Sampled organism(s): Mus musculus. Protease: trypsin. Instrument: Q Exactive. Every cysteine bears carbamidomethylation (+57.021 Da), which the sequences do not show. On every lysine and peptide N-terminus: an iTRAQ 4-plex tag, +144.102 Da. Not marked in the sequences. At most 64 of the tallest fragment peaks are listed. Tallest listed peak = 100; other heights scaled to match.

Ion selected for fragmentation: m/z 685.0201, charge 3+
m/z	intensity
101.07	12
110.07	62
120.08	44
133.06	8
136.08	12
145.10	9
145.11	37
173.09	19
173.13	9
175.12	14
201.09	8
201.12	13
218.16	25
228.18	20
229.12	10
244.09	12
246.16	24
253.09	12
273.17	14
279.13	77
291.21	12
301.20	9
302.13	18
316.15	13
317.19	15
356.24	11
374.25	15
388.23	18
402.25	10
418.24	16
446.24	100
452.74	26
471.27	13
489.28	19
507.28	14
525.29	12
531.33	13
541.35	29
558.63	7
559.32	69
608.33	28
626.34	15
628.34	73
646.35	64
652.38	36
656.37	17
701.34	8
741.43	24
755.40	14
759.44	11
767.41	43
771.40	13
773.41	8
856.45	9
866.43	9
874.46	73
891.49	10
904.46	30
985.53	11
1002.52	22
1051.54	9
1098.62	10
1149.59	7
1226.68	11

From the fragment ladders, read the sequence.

A precursor at m/z 685.0201 with charge 3+ means a neutral mass of 2052.038 Da.

y series | from C-terminus | start H2O + H+ (19.018):
y2 279.13: +260.11 = a gap, perhaps L/I + M(+15.99), or P + Y
y4 652.38: +373.25 = a gap, perhaps K(+144.10) + T
y5 767.41: +115.03 = D
y6 904.46: +137.05 = H
y7 1051.54: +147.08 = F
Remaining mass between the last y ion and MH+: 1001.51 = an unresolved gap

b ions: N-terminus first, starting mass one proton (1.007):
b1 246.16: +245.15 = T with the terminal +144.10
b2 317.19: +71.03 = A
b3 446.24: +129.05 = E
b4 559.32: +113.08 = L/I
b5 646.35: +87.03 = S
b6 759.44: +113.09 = L/I
b7 874.46: +115.02 = D
b8 1002.52: +128.06 = Q
b9 1149.59: +147.07 = F

These steps get as far as TAELSLDQFHD[373.25 Da][260.11 Da], leaving the gaps open. L stands for leucine or isoleucine, which have the same mass.

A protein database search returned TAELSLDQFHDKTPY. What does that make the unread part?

- K(itraq4)T: calculated 373.245, observed 373.25
- PY: calculated 260.116, observed 260.11
Its calculated mass is 2052.041 Da, and the precursor gives 2052.038.

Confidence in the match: confident, 99%
Explained peaks:
ion	m/z
imm(Q)	101.07
imm(H)	110.07
imm(F)	120.08
imm(Y)	136.08
tag ion	145.11
internal AE-CO	173.09
internal LS-CO	173.13
internal AE	201.09
internal LS	201.12
a1	218.16
internal LD	229.12
internal DQ	244.09
b1	246.16
internal HD	253.09
y2	279.13
internal SLD	316.15
b2	317.19
internal KT-H2O	356.24
internal KT	374.25
internal DK	388.23
a3	418.24
b3	446.24
y6^2	452.74
internal DKT-H2O	471.27
internal DKT	489.28
internal HDK	525.29
a4	531.33
b4	559.32
internal HDKT	626.34
b5-H2O	628.34
b5	646.35
y4	652.38
b11^2	701.34
b6-H2O	741.43
b6	759.44
y5	767.41
b7-H2O	856.45
b7	874.46
y6	904.46
b8	1002.52
y7	1051.54
b9	1149.59